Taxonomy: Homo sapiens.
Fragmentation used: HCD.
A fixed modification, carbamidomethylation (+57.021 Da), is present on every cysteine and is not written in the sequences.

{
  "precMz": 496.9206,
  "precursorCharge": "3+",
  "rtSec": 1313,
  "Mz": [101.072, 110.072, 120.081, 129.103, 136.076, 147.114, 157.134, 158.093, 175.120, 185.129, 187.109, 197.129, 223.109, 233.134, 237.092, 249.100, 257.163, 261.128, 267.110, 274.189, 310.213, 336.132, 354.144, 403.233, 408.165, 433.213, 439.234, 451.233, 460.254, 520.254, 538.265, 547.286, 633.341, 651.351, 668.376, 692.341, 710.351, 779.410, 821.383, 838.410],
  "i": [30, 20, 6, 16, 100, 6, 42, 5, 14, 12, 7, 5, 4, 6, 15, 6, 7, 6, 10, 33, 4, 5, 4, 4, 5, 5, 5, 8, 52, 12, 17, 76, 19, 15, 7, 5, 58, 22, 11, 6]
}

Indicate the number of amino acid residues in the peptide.
It contains 13 residues.

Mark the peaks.
y1: 175.120
y2: 274.189
y3: 403.233
y4: 460.254
y5: 547.286
y6: 710.351
y7: 838.410
b2: 185.129
b4: 451.233
b5: 538.265
b6: 651.351
b7: 779.410
y1-NH3: 158.093
y2-NH3: 257.163
y6-H2O: 692.341
y7-NH3: 821.383
b5-H2O: 520.254
b6-H2O: 633.341
a2: 157.134
internal EH-H2O: 249.100
internal EH: 267.110
internal EHS-H2O: 336.132
internal EHS: 354.144
Q immonium: 101.072
H immonium: 110.072
Y immonium: 136.076

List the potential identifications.
ALEHSIQYSGEVR
Match confidence: very high, 99%

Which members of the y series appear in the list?
y1, y2, y3, y4, y5, y6 and y7.

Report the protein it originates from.
Catalase (CAT, P04040), residues 418 to 430.

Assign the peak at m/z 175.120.
That peak, m/z 175.120, is y1: the last residue (R), charge 1+.